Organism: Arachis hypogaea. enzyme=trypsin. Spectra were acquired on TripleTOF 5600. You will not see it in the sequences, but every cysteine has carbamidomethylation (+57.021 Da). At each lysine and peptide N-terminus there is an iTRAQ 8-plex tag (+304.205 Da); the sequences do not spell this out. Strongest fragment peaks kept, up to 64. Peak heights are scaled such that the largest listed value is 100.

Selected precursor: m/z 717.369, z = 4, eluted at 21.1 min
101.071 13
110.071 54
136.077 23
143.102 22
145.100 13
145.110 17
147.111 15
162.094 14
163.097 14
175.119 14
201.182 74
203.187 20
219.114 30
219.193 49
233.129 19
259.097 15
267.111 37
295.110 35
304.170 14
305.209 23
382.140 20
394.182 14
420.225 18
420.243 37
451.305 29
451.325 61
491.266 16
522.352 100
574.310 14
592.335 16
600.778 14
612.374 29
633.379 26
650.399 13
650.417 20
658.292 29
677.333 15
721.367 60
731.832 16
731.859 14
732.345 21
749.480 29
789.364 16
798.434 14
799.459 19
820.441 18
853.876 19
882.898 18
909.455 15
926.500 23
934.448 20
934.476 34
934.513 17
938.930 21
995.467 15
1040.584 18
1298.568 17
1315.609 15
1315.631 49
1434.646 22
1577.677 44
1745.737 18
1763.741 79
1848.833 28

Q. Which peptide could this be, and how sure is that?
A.
* DATEVNHEDFN[+0.9840]EGIIQVQAK [strong]

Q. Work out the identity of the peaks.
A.
101.071	Imm-Q
110.071	Imm-H
267.111	internal HE
420.243	b1
451.325	y1
522.352	y2
574.310	b3-18
592.335	b3
633.379	y3-17
650.417	y3
721.367	b4
731.832	b10^2+
749.480	y4
789.364	b11^2+
820.441	b5
853.876	b12^2+
934.476	b6
938.930	b14^2+
995.467	b15^2+
1298.568	b9-17
1315.609	b9
1577.677	b11
1745.737	b13-18
1763.741	b13

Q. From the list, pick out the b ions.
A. b1, b3, b4, b5, b6, b9, b10, b11, b12, b13, b14 and b15.